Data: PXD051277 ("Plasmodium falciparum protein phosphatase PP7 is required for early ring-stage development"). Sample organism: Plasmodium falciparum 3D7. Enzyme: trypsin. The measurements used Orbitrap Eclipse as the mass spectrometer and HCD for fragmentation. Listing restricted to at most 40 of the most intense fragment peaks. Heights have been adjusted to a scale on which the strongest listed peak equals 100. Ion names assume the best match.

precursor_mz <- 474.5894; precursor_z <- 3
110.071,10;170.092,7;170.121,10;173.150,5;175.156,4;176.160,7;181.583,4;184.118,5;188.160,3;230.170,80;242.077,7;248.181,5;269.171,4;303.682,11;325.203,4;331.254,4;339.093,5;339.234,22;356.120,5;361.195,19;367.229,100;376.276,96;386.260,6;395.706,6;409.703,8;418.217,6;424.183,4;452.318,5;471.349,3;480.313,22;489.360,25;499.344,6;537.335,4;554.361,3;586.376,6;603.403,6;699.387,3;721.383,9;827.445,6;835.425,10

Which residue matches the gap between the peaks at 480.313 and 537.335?
For a gap of 57.022, the match is glycine (G), with residue mass 57.021.

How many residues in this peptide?
It has 8 residues.

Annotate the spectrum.
y1 at 376.276; y2 at 489.360; y3 at 603.403; b1 at 367.229; b1^2+ at 184.118; b2 at 480.313; b3 at 537.335; b3^2+ at 269.171; y2-H2O at 471.349; y3-NH3 at 586.376; b4-H3PO4^2+ at 303.682; b5-H3PO4 at 721.383; b5-H3PO4^2+ at 361.195; b6-H3PO4 at 835.425; b6-H3PO4^2+ at 418.217; a1 at 339.234; a2 at 452.318; imm H at 110.071; cleaved tag at 230.170

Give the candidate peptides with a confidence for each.
  (tmt)-HIGS(ph)DNLK(tmt) 0.99

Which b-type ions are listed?
b1, b2 and b3.

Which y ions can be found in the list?
y1, y2 and y3.

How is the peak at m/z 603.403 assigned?
That's y3 at m/z 603.403, in other words the last 3 residues (NLK), charge 1+.

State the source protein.
CRAL/TRIO domain-containing protein, putative (PF3D7_0626400, C6KTA0), residues 428 to 435.